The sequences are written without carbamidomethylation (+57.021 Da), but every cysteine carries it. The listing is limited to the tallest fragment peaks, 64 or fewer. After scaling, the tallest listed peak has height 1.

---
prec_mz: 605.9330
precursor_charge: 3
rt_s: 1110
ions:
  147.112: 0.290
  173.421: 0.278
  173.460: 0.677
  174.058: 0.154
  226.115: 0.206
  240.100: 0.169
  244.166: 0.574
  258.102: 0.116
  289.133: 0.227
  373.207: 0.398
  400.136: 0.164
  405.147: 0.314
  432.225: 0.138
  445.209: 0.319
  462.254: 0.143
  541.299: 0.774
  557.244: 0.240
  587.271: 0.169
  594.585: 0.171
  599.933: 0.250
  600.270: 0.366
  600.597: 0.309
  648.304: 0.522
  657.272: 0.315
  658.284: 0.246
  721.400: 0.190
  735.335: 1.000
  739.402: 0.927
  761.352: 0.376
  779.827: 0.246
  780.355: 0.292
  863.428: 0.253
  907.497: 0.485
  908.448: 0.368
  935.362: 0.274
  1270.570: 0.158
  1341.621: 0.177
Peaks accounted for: y1 +K 147.112 | y2 +P 244.166 | y5 +GEW(+31.99) 648.304 | y6 +S 735.335 | y7 +K 863.428 | y7²⁺ 432.225 | y10 +EYD 1270.570 | y3-NH3 445.209 | b2-H2O 240.100 | b3-H2O 400.136 | b5-H2O 657.272 | b7-H2O 935.362 | precursor-H2O³⁺ 599.933 | precursor-NH3³⁺ 600.270
Potential peptides:
  EQCKEYDKSGEW(+31.99)PK	0.40

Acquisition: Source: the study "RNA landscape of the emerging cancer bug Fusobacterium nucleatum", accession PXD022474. Sample organism: Fusobacterium nucleatum subsp. nucleatum ATCC 23726. Conditions of this sample: strain: ATCC 23726. Proteolysis: trypsin. Fragmentation by HCD; spectra measured on Orbitrap Fusion.